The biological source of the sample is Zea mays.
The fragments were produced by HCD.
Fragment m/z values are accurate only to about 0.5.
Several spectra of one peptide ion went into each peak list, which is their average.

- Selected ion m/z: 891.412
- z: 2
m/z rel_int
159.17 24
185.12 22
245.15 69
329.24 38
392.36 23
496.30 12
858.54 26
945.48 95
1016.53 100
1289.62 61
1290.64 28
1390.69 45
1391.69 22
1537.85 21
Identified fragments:
y3 +PGR	329.24
y8	858.54
y9 +S	945.48
y10 +A	1016.53
y12 +SW	1289.62
y13 +T	1390.69
y14 +F	1537.85
b2 +ML	245.15
b3 +F	392.36
y5-NH3	496.30
W immonium	159.17
y12 13C	1290.64
y13 13C	1391.69
Possible sequences:
1) MLFTSWASETDPSPGR (prob. 90%)
Matched intensity: 96%
Bonds covered: 7 of 15
Residues the ladder does not order: M1-L2, S5-W6, E9-S13, P14-R16